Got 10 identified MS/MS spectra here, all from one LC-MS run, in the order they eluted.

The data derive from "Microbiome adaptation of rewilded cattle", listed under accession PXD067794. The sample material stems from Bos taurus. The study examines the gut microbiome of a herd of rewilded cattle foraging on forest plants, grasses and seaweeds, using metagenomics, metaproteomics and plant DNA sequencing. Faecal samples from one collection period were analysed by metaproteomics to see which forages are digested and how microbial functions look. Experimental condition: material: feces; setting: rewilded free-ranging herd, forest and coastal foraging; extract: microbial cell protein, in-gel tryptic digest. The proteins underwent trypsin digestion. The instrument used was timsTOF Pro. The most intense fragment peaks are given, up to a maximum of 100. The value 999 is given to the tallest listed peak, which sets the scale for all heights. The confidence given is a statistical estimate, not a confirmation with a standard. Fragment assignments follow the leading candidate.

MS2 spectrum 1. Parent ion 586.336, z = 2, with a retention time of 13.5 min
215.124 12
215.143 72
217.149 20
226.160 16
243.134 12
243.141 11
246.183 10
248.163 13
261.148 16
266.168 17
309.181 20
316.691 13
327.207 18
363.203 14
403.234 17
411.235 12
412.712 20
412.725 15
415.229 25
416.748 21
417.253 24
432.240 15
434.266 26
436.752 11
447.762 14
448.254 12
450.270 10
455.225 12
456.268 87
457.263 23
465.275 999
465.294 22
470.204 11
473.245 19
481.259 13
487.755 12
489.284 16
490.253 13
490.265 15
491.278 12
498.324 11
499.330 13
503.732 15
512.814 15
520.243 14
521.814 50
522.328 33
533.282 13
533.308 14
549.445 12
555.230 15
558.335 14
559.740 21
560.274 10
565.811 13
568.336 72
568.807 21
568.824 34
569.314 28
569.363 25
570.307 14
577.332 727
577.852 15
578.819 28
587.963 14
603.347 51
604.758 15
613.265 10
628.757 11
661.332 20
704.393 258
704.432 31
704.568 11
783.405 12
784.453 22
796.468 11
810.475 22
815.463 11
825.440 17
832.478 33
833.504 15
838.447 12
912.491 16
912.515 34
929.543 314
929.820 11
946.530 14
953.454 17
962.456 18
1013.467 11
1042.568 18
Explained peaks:
  248.163 y2 +TK
  490.265 y4 +QN
  603.347 y5 +L
  704.393 y6 +T
  416.748 y7 2+ +K
  929.543 y8 +P
  465.275 y8 2+
  521.814 y9 2+ +L
  243.134 b2 +EL
  810.475 b7
  815.463 y7-NH3
  912.515 y8-NH3
  456.268 y8-H2O 2+
  512.814 y9-H2O 2+
  450.270 b4-H2O
  577.332 precursor-H2O 2+
Proposed sequence: ELPKTLQNTK
Estimated confidence: 0.99
Molecular formula: C51H90N14O17 | Backbone bonds with an ion: 8 of 9 | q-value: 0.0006 | Organism: Bos taurus

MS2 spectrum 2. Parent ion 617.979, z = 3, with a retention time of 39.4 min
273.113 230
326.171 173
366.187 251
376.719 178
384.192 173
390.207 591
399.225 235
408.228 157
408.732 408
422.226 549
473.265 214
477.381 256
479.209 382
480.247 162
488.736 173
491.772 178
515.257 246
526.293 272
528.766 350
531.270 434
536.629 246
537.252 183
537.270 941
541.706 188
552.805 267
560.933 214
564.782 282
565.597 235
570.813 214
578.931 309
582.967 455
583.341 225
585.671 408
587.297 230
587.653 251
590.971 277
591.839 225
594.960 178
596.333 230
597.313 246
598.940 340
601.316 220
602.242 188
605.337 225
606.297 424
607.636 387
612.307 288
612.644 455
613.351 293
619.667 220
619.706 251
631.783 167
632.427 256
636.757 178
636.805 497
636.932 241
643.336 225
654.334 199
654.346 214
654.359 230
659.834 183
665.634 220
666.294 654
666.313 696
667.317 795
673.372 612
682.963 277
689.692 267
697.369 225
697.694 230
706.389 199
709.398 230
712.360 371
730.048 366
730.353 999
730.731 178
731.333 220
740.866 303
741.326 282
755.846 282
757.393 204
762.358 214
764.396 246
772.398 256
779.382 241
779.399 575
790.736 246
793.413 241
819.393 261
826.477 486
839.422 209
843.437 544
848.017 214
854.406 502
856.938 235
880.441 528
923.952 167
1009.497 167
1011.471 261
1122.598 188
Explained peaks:
  480.247 y4
  537.270 y5 +G
  666.313 y6 +E
  779.399 y7 +I
  390.207 y7 2+
  880.441 y8 +T
  1009.497 y9 +E
  819.393 y14 2+
  730.353 b6
  843.437 b7 +I
  422.226 b7 2+
  762.358 y7-NH3
  597.313 b5-H2O
  612.307 precursor-NH3 3+
  612.644 precursor-NH3 3+ isotope
Proposed sequence: TIRPM(+15.99)DIETIEGSVM(+15.99)K
Estimated confidence: 0.99
Molecular formula: C77H134N20O28S2 | Backbone bonds with an ion: 8 of 15 | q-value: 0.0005 | Organism: Bos taurus

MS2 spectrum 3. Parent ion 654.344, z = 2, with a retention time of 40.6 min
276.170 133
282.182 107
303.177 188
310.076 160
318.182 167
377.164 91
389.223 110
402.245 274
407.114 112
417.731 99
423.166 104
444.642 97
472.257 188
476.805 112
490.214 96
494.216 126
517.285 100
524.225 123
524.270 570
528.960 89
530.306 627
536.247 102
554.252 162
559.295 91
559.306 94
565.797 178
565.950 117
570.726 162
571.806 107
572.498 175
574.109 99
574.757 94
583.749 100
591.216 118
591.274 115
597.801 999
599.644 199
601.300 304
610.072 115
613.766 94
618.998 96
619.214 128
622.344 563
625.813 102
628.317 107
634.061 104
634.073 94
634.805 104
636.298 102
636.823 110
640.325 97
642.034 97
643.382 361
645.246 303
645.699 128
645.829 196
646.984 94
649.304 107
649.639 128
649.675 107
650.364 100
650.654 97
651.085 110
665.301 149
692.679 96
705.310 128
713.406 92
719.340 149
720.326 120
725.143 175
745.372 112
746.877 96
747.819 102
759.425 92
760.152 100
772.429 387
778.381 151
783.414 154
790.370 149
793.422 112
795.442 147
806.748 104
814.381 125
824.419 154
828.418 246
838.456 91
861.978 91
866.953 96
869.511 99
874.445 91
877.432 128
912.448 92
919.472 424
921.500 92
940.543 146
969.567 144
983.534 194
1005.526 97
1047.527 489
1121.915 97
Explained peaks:
  303.177 y2 +QR
  402.245 y3 +V
  530.306 y4 +Q
  643.382 y5 +L
  772.429 y6 +E
  919.472 y7 +M(+15.99)
  1047.527 y9 +GA
  524.270 y9 2+
  597.801 y10 2+ +F
  318.182 b3 +LFG
  389.223 b4 +A
  536.247 b5 +M(+15.99)
  665.301 b6 +E
  778.381 b7 +L
  1005.526 b9 +QV
  983.534 y9-CH4SO
  472.257 b5-CH4SO
  601.300 b6-CH4SO
  622.344 precursor-CH4SO 2+
  645.829 precursor-NH3 2+
Proposed sequence: LFGAM(+15.99)ELQVQR
Estimated confidence: 0.99
Molecular formula: C57H94N16O17S | Backbone bonds with an ion: 9 of 10 | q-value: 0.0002 | Organism: Bos taurus

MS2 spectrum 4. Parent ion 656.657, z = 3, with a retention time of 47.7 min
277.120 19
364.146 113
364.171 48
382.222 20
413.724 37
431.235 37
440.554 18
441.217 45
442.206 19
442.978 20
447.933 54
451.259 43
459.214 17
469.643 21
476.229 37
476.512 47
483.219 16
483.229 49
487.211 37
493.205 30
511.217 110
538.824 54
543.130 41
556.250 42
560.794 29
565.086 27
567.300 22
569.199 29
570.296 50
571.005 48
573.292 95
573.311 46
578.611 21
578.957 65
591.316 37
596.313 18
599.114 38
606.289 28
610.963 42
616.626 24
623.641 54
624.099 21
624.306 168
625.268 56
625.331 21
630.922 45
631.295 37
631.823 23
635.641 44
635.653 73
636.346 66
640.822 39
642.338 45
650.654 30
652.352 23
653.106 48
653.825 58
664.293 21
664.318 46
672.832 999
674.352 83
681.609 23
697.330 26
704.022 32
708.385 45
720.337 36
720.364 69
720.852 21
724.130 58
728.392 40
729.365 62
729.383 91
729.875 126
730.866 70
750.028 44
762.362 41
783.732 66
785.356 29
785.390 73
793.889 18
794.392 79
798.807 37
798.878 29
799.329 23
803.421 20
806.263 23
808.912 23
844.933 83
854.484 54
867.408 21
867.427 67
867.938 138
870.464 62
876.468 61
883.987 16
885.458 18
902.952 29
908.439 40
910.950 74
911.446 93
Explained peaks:
  573.292 y5
  720.337 y6 +M(+15.99)
  672.832 y12 2+
  729.383 y13 2+ +L
  793.889 y14 2+ +E
  867.427 y15 2+ +F
  910.950 y16 2+ +S
  511.217 b4
  624.306 b5 +L
  560.794 b10 2+
  459.214 y4-NH3
  664.318 y12-NH3 2+
  720.364 y13-H2O 2+
  720.852 y13-NH3 2+
  785.390 y14-NH3 2+
  364.171 b3-H2O
  493.205 b4-H2O
  606.289 b5-H2O
  650.654 precursor-H2O 3+
  625.331 int. PDGKVQ
  911.446 y16 2+ isotope
Proposed sequence: FSFELPDGKVQM(+15.99)PTAER
Estimated confidence: 0.99
Molecular formula: C87H134N22O28S | Backbone bonds with an ion: 8 of 16 | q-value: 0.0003 | Organism: Bos taurus

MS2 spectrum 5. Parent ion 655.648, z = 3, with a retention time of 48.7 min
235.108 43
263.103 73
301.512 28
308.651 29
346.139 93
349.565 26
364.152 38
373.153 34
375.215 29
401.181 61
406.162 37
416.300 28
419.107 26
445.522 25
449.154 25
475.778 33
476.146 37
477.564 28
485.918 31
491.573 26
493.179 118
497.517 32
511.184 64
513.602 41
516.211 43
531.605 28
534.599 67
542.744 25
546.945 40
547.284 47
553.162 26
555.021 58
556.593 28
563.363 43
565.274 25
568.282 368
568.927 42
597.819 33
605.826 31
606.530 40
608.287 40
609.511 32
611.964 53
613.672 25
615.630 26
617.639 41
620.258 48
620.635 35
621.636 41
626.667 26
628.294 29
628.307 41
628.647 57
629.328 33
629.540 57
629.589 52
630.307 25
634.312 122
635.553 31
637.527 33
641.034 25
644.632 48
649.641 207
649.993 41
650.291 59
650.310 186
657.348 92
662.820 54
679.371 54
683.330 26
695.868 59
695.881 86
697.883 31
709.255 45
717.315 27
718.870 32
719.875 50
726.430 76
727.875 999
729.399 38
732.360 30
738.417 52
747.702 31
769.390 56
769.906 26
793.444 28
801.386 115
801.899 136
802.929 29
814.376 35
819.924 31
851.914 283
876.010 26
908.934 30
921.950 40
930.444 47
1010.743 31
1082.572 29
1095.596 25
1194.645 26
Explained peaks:
  416.300 y3 +IKR
  563.363 y4 +F
  726.430 y5 +Y
  605.826 y9 2+
  727.875 y11 2+ +PM(+15.99)
  801.386 y12 2+ +M(+15.99)
  534.599 y12 3+
  851.914 y13 2+ +T
  568.282 y13 3+
  263.103 b2 +DF
  364.152 b3 +T
  511.184 b4 +M(+15.99)
  475.778 y7-NH3 2+
  718.870 y11-H2O 2+
  769.390 y12-CH4SO 2+
  346.139 b3-H2O
  493.179 b4-H2O
  235.108 a2
  634.312 precursor-CH4SO 3+
  649.641 precursor-H2O 3+
  373.153 int. PM(+15.99)Q
Proposed sequence: DFTM(+15.99)PM(+15.99)QDQLYFIKR
Estimated confidence: 0.99
Molecular formula: C88H133N21O26S2 | Backbone bonds with an ion: 7 of 14 | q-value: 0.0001 | Organism: Bos taurus

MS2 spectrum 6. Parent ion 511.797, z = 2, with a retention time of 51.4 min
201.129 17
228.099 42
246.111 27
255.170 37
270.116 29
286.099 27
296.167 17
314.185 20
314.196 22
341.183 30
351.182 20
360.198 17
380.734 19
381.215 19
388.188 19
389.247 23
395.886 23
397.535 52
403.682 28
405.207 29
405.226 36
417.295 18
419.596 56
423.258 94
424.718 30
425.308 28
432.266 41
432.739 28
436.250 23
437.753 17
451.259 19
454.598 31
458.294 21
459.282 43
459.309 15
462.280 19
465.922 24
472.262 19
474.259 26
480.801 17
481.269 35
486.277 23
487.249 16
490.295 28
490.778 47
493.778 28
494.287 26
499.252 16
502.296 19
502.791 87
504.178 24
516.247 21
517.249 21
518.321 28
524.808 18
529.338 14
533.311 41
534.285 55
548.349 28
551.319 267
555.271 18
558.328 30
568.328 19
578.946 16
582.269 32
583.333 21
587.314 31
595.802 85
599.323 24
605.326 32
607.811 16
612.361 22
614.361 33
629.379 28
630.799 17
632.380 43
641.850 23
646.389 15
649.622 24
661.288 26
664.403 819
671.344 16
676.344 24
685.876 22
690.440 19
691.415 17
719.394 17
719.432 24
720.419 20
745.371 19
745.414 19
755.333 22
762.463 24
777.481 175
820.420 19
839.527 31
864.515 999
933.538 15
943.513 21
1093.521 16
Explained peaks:
  423.258 y3 +YLK
  551.319 y4 +Q
  664.403 y5 +L
  777.481 y6 +I
  389.247 y6 2+
  864.515 y7 +S
  246.111 b3 +SAS
  533.311 y4-H2O
  534.285 y4-NH3
  380.734 y6-NH3 2+
  459.282 y8-H2O 2+
  228.099 b3-H2O
  341.183 b4-H2O
  502.791 precursor-H2O 2+
Proposed sequence: SASILQYLK
Estimated confidence: 0.99
Molecular formula: C47H79N11O14 | Backbone bonds with an ion: 5 of 8 | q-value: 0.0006 | Organism: Bos taurus

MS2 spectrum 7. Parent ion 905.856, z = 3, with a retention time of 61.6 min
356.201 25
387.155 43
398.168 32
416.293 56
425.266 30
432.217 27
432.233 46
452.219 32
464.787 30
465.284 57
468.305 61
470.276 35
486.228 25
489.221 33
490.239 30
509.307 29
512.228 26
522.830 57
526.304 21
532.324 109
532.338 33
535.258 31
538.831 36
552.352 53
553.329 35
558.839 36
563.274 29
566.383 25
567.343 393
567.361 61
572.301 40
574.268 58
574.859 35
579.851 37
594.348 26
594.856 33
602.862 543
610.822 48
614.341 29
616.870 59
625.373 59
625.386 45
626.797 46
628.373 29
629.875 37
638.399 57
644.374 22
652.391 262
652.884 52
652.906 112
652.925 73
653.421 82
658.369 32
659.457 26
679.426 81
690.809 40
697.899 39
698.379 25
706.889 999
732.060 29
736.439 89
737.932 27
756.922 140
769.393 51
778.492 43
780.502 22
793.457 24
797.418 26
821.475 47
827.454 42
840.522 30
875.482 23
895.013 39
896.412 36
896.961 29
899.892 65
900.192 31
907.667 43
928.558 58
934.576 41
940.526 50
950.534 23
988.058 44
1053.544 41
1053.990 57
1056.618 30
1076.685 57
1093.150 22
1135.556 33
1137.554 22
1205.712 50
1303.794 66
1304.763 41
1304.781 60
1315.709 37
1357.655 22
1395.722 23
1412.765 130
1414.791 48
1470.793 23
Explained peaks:
  416.293 y3 +LKR
  840.522 y7
  1056.618 y9 +ES
  1315.709 y12 +ATS
  658.369 y12 2+
  1412.765 y13 +P
  706.889 y13 2+
  827.454 y16 2+ +AAV
  625.373 b7
  934.576 b10 +PLV
  567.343 b12 2+ +QA
  602.862 b13 2+ +A
  1303.794 b14 +V
  652.391 b14 2+
  736.439 b16 2+ +PA
  895.013 b19 2+ +TSE
  614.341 y11-NH3 2+
  1395.722 y13-NH3
  697.899 y13-H2O 2+
  698.379 y13-NH3 2+
  558.839 b12-NH3 2+
  594.348 b13-NH3 2+
  821.475 b18-H2O 2+
  900.192 precursor-NH3 3+
  509.307 int. PLVQA
Proposed sequence: GVAGALRPLVQAAVPATSESPVLDLKR
Estimated confidence: 0.90
Molecular formula: C120H207N35O36 | Backbone bonds with an ion: 12 of 26 | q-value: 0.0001 | Organism: Bos taurus

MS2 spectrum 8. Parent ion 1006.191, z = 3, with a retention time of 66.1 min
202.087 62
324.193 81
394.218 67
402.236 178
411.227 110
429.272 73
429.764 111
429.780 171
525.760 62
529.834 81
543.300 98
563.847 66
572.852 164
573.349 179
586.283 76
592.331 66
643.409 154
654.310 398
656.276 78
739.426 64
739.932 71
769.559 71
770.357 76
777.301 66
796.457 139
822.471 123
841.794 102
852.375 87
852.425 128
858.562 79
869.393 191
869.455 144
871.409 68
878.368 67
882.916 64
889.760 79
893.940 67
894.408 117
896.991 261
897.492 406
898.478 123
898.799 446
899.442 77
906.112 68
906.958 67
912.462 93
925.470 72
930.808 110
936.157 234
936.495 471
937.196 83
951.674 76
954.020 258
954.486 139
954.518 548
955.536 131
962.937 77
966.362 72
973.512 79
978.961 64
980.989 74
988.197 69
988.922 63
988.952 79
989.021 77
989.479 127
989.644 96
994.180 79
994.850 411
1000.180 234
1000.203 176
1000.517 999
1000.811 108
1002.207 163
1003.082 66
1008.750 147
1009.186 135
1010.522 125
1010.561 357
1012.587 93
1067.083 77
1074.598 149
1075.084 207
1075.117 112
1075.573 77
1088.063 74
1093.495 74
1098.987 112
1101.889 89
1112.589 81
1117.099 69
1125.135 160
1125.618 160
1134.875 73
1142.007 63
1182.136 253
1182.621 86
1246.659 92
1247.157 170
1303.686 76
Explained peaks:
  402.236 y4
  643.409 y6 +KI
  429.272 y8 2+ +TI
  572.852 y11 2+ +STV
  739.426 y14 2+ +GYL
  796.457 y15 2+ +N
  896.991 y17 2+ +SN
  954.020 y18 2+ +N
  1010.561 y19 2+ +L
  1074.598 y20 2+ +Q
  1182.136 y22 2+ +NT
  1246.659 y23 2+ +E
  1303.686 y24 2+ +N
  936.157 y26 3+ +LS
  324.193 b3 +(-17.03)-QVL
  411.227 b4 +S
  654.310 b6 +NE
  869.393 b8 +NT
  563.847 y11-H2O 2+
  852.375 b8-NH3
  1000.180 precursor-H2O 3+
  1000.517 precursor-NH3 3+
  573.349 y11 2+ isotope
  739.932 y14 2+ isotope
  897.492 y17 2+ isotope
  936.495 y26 3+ isotope
  954.518 y18 2+ isotope
  1247.157 y23 2+ isotope
Proposed sequence: (-17.03)-QVLSNENTQLNSNNGYLSTVTIKIPASK
Estimated confidence: 0.99
Molecular formula: C130H214N36O46 | Backbone bonds with an ion: 15 of 27 | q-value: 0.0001 | Organism: Bos taurus

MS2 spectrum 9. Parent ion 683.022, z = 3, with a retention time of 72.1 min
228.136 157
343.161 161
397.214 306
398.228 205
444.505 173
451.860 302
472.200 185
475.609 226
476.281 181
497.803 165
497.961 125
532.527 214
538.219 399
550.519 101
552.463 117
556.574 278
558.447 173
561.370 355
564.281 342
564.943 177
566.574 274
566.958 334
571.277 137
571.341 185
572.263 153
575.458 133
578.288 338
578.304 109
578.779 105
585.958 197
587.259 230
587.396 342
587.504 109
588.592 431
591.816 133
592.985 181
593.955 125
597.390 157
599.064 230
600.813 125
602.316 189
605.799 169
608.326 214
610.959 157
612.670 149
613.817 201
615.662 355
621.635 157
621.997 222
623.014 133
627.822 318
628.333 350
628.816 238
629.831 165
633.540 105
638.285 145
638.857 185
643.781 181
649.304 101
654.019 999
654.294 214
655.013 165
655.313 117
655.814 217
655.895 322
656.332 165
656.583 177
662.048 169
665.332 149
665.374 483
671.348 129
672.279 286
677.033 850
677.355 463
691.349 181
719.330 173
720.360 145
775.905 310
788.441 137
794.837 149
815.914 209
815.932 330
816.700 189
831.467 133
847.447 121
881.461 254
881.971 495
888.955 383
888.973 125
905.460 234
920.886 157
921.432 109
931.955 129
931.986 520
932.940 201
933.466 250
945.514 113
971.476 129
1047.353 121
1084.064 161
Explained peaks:
  665.374 y5
  638.857 y10 2+
  881.461 y15 2+
  931.986 y16 2+ +T
  343.161 b4
  472.200 b5 +E
  672.279 b7 +EA
  578.288 b11 2+
  627.822 b12 2+ +V
  881.971 y15 2+ isotope
Proposed sequence: SPTGEEAVRDIVQFVPFR
Estimated confidence: 0.99
Molecular formula: C92H143N25O28 | Backbone bonds with an ion: 9 of 17 | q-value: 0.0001 | Organism: Bos taurus

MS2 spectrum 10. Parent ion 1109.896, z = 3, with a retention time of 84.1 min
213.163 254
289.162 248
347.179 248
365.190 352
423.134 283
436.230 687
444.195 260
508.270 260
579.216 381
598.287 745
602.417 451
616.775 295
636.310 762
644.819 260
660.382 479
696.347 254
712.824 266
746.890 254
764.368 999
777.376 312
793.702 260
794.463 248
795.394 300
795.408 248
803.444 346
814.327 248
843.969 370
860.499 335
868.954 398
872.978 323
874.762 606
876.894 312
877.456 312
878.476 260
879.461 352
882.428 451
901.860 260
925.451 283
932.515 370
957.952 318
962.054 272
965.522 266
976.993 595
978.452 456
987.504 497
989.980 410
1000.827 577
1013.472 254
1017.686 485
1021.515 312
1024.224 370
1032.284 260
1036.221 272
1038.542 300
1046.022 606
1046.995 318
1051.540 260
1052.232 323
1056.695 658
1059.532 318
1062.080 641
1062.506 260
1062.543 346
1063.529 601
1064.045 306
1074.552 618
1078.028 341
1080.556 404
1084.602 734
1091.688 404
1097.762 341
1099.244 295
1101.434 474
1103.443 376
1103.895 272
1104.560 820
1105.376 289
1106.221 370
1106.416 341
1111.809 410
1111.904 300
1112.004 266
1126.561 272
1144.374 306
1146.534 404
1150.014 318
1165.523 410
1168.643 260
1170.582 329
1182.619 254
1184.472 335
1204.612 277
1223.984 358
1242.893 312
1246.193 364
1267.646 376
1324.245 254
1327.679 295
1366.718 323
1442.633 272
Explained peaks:
  289.162 y2 +NR
  436.230 y3 +F
  636.310 y5 +EA
  764.368 y6 +Q
  877.456 y7 +L
  925.451 y16 2+
  1046.022 y18 2+ +LQ
  1267.646 y23 2+
  598.287 b5
  1103.895 precursor-H2O 3+
Proposed sequence: LSSYFPVSSLGVLQEDSSNIVDLLQEAFNR
Estimated confidence: 0.90
Molecular formula: C148H231N37O50 | Backbone bonds with an ion: 9 of 29 | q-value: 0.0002 | Organism: Bos taurus